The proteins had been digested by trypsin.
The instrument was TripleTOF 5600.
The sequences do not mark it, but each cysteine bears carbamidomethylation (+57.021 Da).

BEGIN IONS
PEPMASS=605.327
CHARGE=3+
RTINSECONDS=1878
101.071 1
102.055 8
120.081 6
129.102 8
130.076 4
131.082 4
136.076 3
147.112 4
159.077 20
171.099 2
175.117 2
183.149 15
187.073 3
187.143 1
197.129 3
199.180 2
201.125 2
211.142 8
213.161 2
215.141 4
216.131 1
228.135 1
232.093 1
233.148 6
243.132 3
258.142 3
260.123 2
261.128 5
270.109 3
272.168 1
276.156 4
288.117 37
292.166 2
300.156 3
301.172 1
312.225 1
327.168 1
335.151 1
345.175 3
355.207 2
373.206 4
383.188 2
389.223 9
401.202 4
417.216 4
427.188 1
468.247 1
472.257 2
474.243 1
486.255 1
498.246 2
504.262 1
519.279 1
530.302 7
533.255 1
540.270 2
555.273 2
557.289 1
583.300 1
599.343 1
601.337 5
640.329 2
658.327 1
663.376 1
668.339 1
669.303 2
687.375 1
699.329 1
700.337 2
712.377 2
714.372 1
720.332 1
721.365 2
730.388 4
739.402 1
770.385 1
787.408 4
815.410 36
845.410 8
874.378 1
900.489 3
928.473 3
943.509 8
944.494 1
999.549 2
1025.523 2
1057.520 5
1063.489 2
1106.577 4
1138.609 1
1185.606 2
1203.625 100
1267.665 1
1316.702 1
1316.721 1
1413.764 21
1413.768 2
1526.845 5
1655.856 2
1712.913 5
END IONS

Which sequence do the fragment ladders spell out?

The 3+ precursor ion, m/z 605.327, has neutral mass 1812.959 Da.

Start at 19.018 (water plus a proton) and follow the y series from the C-terminus:
y1 147.112: +128.094 = K
y2 276.156: +129.044 = E
y4 504.262: +228.106 = perhaps D + L/I, or E + V, or M + P (order unknown)
y(n) 815.410: +311.148 = residues left unassigned
y(n) 943.509: +128.099 = K
y(n) 1106.577: +163.068 = Y
y(n) 1203.625: +97.048 = P
y(n) 1316.702: +113.077 = L/I
y(n) 1413.764: +97.062 = P
y(n) 1526.845: +113.081 = L/I
y(n) 1712.913: +186.068 = perhaps W, or A + D, or E + G (order unknown)
Remaining mass between the last y ion and MH+: 101.05 = T

The b ladder begins at 1.007 (a proton) and is read from the N-terminus:
b2 159.077: +158.070 = perhaps A + S, or G + T (order unknown)
b3 288.117: +129.040 = E
b4 401.202: +113.085 = L/I
b5 498.246: +97.044 = P
b(n) 999.549: +501.303 = residues left unassigned

b 159.077 plus y 1712.913 differs from the neutral mass plus two protons by 57.02 = G

These steps get as far as TGELPLPYK[gap 311.148][gap 228.106]EK, leaving the gaps open. L = Leu or Ile.

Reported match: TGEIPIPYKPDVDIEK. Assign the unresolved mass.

Gap 311.148 -> PDV (311.148)
Gap 228.106 -> DI (228.111)
Calculated mass 1812.951 Da; observed 1812.959 Da.

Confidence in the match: 0.99
Explained peaks: 102.055 imm E; 129.102 y1-H2O; 131.082 a2; 136.076 imm Y; 147.112 y1; 159.077 b2; 183.149 internal IP-CO; 187.073 internal GE; 211.142 internal IP; 243.132 internal EI; 258.142 y2-H2O; 260.123 a3; 270.109 b3-H2O; 276.156 y2; 288.117 b3; 292.166 internal YK; 300.156 internal GEI; 373.206 a4; 383.188 b4-H2O; 401.202 b4; 472.257 y8++; 486.255 y4-H2O; 498.246 b5; 504.262 y4; 669.303 internal PDVDIE; 815.410 y7; 943.509 y8; 999.549 b9; 1106.577 y9; 1185.606 y10-H2O; 1203.625 y10; 1316.702 y11; 1413.764 y12; 1526.845 y13; 1655.856 y14; 1712.913 y15